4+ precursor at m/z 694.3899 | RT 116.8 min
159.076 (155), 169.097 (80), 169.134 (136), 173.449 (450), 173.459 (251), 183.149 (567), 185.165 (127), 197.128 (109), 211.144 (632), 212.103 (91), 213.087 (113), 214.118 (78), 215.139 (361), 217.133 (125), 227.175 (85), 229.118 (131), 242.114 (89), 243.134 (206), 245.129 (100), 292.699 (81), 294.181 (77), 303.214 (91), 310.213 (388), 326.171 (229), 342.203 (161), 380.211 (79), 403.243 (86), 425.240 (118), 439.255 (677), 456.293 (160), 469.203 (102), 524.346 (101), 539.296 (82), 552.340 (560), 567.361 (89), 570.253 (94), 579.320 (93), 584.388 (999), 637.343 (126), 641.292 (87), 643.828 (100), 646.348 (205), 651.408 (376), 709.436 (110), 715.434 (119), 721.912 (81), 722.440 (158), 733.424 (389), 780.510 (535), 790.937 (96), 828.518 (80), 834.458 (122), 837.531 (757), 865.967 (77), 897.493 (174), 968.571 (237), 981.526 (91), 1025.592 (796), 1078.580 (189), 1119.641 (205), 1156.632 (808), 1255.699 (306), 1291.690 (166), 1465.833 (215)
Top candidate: PLVEIVATGTGGVDPLVMGMGPVPAIRK [99%]
Molecular formula: C124H212N32O35S2
Monoisotopic mass: 2773.5234 Da
Mass error: +2.5 ppm
Intensity explained: 76%
Bond coverage: 17 of 27
Species: Fusobacterium nucleatum
Precursor neutral mass: 2773.530 Da
Stretches of unproven order: P1-L2, T8-T10, G11-V13, P15-L16, P22-V23, P24-I26, R27-K28
Assignments: y5 (584.388), y11 (1156.632), y10 (1025.592), y8 (837.531), b4 (439.255), b2 (211.144), a2 (183.149), b5 (552.340), y7 (780.510), y14^2 (733.424), b3 (310.213), b6 (651.408), internal EI-CO (215.139), y12 (1255.699), y9 (968.571), internal DPL (326.171), y14 (1465.833), internal EI (243.134), y18^2 (897.493), b14-H2O (1291.690), internal LVE (342.203), b7 (722.440), internal TG (159.076), internal PV-CO (169.134), internal VE (229.118), internal VDPL (425.240), internal DP (213.087), internal PV (197.128), a5 (524.346), y15^2 (790.937), y2 (303.214), y5-NH3 (567.361), y5^2 (292.699), internal PA (169.097), internal GGV (214.118), internal PVP (294.181)

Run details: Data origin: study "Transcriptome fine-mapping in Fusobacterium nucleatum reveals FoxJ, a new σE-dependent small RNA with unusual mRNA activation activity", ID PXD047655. Species sampled: Fusobacterium nucleatum subsp. nucleatum ATCC 23726. Sample details: strain: ATCC 23726; material: cells; genome: NZ_CP028109.1. Proteolysis was carried out with trypsin. MS instrument: Orbitrap Fusion | fragmentation: HCD.